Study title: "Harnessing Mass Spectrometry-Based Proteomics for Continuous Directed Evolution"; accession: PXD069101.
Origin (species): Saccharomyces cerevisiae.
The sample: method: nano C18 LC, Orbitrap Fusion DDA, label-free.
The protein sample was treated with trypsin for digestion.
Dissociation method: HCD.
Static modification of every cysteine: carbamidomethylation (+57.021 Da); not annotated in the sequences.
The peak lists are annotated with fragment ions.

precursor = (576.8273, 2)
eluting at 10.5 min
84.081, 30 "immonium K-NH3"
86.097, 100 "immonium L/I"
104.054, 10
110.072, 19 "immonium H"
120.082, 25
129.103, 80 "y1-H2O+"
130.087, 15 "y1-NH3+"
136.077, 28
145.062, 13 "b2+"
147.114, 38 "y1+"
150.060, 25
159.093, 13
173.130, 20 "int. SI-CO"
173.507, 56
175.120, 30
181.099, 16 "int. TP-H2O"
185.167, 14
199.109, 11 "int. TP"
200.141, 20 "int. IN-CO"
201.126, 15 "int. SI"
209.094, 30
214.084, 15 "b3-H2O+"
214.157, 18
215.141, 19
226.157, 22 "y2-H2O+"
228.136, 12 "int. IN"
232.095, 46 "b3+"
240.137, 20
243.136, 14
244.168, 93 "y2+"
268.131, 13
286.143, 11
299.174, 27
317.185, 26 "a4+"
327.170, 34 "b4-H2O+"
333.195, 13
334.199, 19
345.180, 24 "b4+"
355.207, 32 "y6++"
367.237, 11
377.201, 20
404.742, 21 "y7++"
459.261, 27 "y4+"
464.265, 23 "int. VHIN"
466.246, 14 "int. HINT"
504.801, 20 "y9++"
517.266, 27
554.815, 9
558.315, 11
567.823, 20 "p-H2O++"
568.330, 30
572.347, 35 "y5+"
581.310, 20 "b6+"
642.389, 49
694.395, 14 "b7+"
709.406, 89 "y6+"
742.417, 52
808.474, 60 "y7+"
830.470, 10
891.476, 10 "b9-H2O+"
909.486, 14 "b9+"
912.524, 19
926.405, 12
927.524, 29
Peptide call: SGSIVHINTPK
Confidence in the match: 0.99
Molecular formula: C50H85N15O16
Calculated monoisotopic mass: 1151.6299 Da
Mass error: +8.8 ppm
Intensity explained: 61%
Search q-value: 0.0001
Measured neutral mass: 1151.640 Da
Stretches of unproven order: S1-G2, N8-T9